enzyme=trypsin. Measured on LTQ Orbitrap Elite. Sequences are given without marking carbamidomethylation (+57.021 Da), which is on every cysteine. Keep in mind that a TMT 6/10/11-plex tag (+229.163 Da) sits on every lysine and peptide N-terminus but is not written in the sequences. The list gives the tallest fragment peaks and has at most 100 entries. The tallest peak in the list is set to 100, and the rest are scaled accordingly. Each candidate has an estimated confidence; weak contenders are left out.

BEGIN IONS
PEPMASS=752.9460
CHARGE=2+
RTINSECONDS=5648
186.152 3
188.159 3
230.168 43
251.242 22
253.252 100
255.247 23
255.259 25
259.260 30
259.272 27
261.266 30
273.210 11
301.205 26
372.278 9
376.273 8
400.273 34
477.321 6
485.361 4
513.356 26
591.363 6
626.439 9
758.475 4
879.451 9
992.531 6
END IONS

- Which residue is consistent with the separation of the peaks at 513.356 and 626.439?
  With a residue mass of 113.084, leucine or isoleucine (L/I) matches the gap of 113.083.

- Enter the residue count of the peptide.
  It has 9 residues.

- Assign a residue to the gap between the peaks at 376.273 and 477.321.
  Observed difference: 101.048. Matching residue: threonine (T). Residue mass: 101.048.

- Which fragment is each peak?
  tag ion = 230.168; a1+ = 273.210; b1+ = 301.205; a2+ = 372.278; y1+ = 376.273; b2+ = 400.273; y2+ = 477.321; a3+ = 485.361; b3+ = 513.356; y3+ = 591.363; b4+ = 626.439; y5+ = 879.451; y6+ = 992.531

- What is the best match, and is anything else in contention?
  1. AVILCQNTK: almost certain

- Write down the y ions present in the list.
  y1, y2, y3, y5 and y6.

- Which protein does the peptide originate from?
  U5 small nuclear ribonucleoprotein 200 kDa helicase (MGAL_10B073814, A0A8B6CVL6), residues 1711 to 1719.

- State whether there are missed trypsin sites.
  Count: 0.